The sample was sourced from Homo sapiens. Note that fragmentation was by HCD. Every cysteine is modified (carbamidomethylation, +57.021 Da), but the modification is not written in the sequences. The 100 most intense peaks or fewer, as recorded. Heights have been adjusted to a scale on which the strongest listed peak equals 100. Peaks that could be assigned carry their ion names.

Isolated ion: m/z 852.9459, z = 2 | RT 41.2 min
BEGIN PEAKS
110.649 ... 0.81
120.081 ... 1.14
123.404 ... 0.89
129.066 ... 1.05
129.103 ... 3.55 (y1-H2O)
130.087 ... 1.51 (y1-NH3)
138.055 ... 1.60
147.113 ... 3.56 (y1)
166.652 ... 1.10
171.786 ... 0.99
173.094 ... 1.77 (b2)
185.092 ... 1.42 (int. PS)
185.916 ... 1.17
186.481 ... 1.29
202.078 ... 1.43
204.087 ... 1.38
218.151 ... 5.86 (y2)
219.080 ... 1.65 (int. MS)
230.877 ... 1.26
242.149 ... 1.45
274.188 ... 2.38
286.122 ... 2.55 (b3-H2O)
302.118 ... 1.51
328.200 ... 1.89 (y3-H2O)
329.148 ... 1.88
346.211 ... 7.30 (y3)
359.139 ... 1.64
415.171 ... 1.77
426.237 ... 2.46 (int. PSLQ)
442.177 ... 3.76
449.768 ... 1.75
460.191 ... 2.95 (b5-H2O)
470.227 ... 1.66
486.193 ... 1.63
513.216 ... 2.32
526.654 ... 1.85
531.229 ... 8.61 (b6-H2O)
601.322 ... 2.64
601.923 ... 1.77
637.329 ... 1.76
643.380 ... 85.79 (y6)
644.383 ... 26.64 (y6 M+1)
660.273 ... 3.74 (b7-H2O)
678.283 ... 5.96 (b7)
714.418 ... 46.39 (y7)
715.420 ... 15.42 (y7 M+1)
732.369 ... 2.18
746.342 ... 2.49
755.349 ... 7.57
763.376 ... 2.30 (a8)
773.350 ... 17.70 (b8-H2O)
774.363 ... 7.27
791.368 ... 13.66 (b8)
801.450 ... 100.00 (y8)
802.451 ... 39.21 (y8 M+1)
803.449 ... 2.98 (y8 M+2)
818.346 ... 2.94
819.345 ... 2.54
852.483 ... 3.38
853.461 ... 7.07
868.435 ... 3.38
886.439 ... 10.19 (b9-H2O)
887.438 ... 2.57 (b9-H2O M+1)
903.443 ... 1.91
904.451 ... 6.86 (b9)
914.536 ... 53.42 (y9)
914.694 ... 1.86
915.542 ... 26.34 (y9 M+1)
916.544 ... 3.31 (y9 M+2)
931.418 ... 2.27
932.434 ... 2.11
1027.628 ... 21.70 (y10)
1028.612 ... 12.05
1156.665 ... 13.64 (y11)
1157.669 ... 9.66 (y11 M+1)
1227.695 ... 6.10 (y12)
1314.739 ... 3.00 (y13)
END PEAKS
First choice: ATMSSAQ[Deamidated]LISAPSLQAK
Probability correct: 0.99
PTMs: deamidation on Q7
Formula: C72H125N19O26S
Theoretical neutral mass: 1703.8764 Da
From protein: Transcriptional enhancer factor TEF-4 (TEAD2, Q15562)
Protein positions: 133-149
Taxon: Homo sapiens
Neutral mass: 1703.877 Da